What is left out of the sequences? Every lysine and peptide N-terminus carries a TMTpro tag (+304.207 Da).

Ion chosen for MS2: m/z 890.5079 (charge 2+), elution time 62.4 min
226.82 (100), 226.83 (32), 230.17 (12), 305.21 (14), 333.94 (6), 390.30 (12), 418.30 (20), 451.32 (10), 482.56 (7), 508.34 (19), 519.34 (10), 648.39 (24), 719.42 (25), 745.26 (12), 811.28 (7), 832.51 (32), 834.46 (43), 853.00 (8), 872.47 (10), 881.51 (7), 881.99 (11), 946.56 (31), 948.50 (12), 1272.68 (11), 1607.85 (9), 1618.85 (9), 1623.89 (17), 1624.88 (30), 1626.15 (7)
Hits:
1. LTEALNPNDKG, probability 99%
Mods: only the fixed ones
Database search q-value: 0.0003
Neutral mass: 1779.001 Da
Order not shown by the fragments: P7-D9
Annotation:
| m/z | ion |
|---|---|
| 305.21 | intact tag |
| 390.30 | a1 |
| 418.30 | b1 |
| 508.34 | y2 |
| 519.34 | b2 |
| 648.39 | b3 |
| 719.42 | b4 |
| 832.51 | b5 |
| 834.46 | y5 |
| 853.00 | b10++ |
| 881.51 | p-H2O++ |
| 881.99 | p-NH3++ |
| 946.56 | b6 |
| 948.50 | y6 |
| 1272.68 | b9 |

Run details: Proteins were proteolysed with trypsin. Acquisition was done on Orbitrap Fusion Lumos.